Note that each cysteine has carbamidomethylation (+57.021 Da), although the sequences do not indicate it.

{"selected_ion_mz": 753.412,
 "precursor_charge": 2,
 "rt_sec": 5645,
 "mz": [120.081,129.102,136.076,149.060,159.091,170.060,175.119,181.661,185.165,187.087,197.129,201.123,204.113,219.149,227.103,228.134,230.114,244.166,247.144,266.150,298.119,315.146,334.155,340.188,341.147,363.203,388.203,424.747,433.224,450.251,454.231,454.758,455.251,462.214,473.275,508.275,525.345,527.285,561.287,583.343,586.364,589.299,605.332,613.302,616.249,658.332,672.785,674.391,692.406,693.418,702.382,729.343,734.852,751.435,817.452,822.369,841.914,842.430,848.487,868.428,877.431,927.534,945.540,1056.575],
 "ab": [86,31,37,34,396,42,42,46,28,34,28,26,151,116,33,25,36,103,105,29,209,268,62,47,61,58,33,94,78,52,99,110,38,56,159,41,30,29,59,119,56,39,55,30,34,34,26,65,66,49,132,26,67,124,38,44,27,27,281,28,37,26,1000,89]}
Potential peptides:
1. VFWQPPPAPEIPK - 0.99
Modifications: none; Explained intensity: 65%; Bond coverage: 7 of 12; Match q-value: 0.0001; Protein match: Uncharacterized PPE family protein PPE33 (PPE33, P9WI03); Taxon: Mycobacterium tuberculosis; Measured neutral mass: 1504.809 Da; Stretches of unproven order: V1-F2, P7-A8, P9-I11, P12-K13
Peak annotations:
y2: 244.166
y5: 583.343
y7: 751.435
y8: 848.487
y8^2: 424.747
y9: 945.540
y9^2: 473.275
b2: 247.144
b3: 433.224
b4: 561.287
b5: 658.332
y1-H2O: 129.102
y9-H2O: 927.534
y10-NH3: 1056.575
a2: 219.149
int(PE): 227.103
int(PPA): 266.150
int(WQ): 315.146
int(FW): 334.155
int(PEI): 340.188
int(PPPA): 363.203
int(FWQ): 462.214
int(PAPEI): 508.275
int(PPPAPE): 589.299
int(PPAPEI): 605.332
immonium F: 120.081
immonium W: 159.091

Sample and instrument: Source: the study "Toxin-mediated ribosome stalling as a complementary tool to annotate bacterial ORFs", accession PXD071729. Organism: Mycobacterium tuberculosis H37Rv. Digestion was done with trypsin. Data were collected on Orbitrap Eclipse.